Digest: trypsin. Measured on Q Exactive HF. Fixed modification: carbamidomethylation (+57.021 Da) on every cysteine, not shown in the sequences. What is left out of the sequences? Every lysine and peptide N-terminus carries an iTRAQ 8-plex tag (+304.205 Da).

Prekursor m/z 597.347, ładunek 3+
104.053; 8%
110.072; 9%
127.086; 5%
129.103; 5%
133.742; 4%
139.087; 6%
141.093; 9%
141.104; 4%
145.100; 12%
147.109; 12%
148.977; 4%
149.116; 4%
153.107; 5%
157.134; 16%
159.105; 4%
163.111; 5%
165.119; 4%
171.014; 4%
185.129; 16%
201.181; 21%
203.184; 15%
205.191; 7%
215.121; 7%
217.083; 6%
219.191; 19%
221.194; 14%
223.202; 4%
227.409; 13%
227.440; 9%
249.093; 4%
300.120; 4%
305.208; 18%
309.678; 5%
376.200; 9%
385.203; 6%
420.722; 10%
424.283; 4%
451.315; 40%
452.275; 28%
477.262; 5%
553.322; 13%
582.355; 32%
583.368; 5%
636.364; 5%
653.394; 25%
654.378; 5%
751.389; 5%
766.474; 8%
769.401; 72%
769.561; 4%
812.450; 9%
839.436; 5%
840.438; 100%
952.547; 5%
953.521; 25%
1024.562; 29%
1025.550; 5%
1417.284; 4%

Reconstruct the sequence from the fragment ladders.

Precursor m/z = 597.347, charge = 3+, neutral mass = 1789.019 Da.

y series, reading in from the C-terminus, initial value water plus a proton (19.018):
y1 451.315: +432.297 = K(+304.21)
y2 582.355: +131.040 = M
y3 653.394: +71.039 = A
y4 766.474: +113.080 = L/I
The last y ion falls 1023.55 short of MH+, which corresponds to a gap, not read here

b series, N-terminal end first, starting from the mass of a proton (1.007):
b1 452.275: +451.268 = F with the terminal +304.21
b2 553.322: +101.047 = T
b3 654.378: +101.056 = T
b4 769.401: +115.023 = a gap consistent with D
b5 840.438: +71.037 = A
b6 953.521: +113.083 = L/I
b7 1024.562: +71.041 = A

The steps fix FTT<115.023>ALALAMK, where a mass stands for residues that they leave open. Mass does not tell L from I, so L stands for either.

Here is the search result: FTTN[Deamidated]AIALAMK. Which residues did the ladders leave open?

- N[Deamidated]: calculated 115.027, observed 115.023
The peptide's calculated mass is 1789.027 Da.

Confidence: 99%
Assignments:
Imm-M	104.053
int AI-CO	157.134
int AI	185.129
int TN[Deamidated]	217.083
a1+	424.283
y1+	451.315
b1+	452.275
b2+	553.322
y2+	582.355
b3-H2O+	636.364
y3+	653.394
b3+	654.378
b4-H2O+	751.389
y4+	766.474
b4+	769.401
b5+	840.438
b6+	953.521
b7+	1024.562